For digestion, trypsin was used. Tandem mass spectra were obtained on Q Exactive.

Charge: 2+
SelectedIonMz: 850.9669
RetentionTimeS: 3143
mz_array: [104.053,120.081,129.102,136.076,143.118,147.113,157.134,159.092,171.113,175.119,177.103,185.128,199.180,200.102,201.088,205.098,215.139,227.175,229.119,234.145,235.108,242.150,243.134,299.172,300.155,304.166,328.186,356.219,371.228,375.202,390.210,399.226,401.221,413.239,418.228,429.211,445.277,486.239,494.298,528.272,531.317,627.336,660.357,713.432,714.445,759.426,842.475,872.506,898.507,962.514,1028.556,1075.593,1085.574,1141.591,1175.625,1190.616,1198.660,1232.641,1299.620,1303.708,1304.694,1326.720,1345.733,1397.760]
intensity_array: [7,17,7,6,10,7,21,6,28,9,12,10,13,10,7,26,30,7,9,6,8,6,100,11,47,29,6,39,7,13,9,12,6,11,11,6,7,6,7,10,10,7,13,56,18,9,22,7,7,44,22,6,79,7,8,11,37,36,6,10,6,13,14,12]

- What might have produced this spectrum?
  IELLGSSELVELAEAK [90%]

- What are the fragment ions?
  y1-H2O at 129.102 | y1 at 147.113 | a2 at 215.139 | b2 at 243.134 | b3 at 356.219 | internal LLGS at 371.228 | internal ELLG at 413.239 | y4 at 418.228 | y5 at 531.317 | y6 at 660.357 | y7 at 759.426 | y8 at 872.506 | y11 at 1175.625 | y12 at 1232.641 | y13 at 1345.733
Probably co-isolated: GFVAQLGWEPLLNTR, charge 2, m/z 850.96; its peaks: y1 at 175.119 | b2 at 205.098 | b3 at 304.166 | b4 at 375.202 | y3 at 390.210 | y6 at 713.432 | y7 at 842.475 | y8 at 1028.556 | y9 at 1085.574 | y10 at 1198.660 | y11 at 1326.720 | y12 at 1397.760